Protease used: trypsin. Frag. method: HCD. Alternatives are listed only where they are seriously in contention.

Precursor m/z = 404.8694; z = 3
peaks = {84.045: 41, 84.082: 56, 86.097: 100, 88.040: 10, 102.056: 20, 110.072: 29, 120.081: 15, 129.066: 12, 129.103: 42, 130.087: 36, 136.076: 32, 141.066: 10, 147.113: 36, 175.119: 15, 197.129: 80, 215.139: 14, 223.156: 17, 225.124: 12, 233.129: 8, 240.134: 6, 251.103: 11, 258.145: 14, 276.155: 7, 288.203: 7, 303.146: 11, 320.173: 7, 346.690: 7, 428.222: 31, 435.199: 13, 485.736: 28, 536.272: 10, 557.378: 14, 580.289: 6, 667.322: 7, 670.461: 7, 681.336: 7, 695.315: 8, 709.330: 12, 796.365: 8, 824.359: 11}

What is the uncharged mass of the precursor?
1211.586 Da, where the mass equals 3 times (m/z − 1.00728).

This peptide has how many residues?
Residue count: 9.

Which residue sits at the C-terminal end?
Lysine, i.e. K.

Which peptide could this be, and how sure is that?
* ELDYRPYEK (0.99)

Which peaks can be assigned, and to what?
84.045 [imm(E-H2O)]; 84.082 [imm(K-NH3)]; 86.097 [imm(L/I)]; 88.040 [imm(D)]; 102.056 [a1+]; 129.103 [y1-H2O+]; 130.087 [y1-NH3+]; 136.076 [imm(Y)]; 147.113 [y1+]; 215.139 [a2+]; 225.124 [b2-H2O+]; 258.145 [y2-H2O+]; 276.155 [y2+]; 320.173 [internal YR]; 346.690 [y5++]; 428.222 [y6++]; 435.199 [internal DYR]; 485.736 [y7++]; 536.272 [y4+]; 580.289 [internal YRPY]